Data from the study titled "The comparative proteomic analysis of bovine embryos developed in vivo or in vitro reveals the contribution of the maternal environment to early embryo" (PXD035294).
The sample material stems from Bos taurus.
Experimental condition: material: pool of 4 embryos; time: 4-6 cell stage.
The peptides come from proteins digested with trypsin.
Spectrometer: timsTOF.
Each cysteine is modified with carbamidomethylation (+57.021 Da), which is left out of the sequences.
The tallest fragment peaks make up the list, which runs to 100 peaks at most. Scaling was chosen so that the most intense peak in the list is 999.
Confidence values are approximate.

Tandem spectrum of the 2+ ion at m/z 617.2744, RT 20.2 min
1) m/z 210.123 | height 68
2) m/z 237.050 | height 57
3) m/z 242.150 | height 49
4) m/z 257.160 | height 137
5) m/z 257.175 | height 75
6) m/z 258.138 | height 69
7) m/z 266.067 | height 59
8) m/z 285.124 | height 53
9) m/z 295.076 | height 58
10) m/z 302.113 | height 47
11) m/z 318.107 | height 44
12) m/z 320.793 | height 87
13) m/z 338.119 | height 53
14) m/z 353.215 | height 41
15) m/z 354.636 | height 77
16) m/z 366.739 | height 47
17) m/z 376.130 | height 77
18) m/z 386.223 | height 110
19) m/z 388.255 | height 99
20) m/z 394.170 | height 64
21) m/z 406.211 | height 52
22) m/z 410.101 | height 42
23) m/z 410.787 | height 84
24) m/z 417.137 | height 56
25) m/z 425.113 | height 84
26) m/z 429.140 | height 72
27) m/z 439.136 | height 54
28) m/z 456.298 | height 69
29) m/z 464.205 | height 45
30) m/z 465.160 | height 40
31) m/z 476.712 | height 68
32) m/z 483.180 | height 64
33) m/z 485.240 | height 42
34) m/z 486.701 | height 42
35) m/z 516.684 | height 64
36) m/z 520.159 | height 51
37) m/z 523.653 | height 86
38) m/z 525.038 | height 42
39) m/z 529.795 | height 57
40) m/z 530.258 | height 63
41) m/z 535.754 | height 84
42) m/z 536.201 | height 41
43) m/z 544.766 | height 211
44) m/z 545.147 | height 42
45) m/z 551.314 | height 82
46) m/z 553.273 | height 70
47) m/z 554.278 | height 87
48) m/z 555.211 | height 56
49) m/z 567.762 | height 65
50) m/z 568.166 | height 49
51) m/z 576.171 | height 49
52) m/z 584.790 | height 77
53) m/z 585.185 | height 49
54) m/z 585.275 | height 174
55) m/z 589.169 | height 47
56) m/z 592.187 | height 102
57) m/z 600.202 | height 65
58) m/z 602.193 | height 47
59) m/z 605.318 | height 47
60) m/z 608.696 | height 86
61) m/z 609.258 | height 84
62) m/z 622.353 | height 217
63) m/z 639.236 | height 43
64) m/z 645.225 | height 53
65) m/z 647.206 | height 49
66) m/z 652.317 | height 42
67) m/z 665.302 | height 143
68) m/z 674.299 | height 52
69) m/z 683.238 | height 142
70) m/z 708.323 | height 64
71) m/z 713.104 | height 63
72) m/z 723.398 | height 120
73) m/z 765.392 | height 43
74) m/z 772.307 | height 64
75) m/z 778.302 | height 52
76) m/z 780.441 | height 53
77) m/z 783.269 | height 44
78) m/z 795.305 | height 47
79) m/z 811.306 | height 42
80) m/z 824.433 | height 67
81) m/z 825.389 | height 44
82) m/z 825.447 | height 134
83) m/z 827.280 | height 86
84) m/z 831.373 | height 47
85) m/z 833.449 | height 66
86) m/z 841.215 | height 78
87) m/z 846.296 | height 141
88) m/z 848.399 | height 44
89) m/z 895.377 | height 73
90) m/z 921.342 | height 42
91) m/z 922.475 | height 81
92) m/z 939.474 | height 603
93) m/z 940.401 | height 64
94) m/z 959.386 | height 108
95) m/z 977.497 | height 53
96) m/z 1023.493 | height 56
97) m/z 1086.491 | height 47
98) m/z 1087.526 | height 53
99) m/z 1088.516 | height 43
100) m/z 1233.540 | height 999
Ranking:
1. M[+15.9949]M[+15.9949]DTTAYLQK [near certain]
Mods: oxidation on M1 and oxidation on M2; Calculated monoisotopic mass: 1232.5417 Da; Matched intensity: 36%; Cleavages seen: 7 of 9; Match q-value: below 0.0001; Taxon: Bos taurus; Residues the ladder does not order: Q9-K10
Peak identities: 388.26 is y3; 551.31 is y4; 622.35 is y5; 723.40 is y6; 939.47 is y8; 295.08 is b2; 410.10 is b3; 683.24 is b6; 846.30 is b7; 959.39 is b8; 257.16 is y2-H2O; 605.32 is y5-NH3; 895.38 is b8-CH4SO; 585.28 is precursor-CH4SO²⁺; 1233.54 is precursor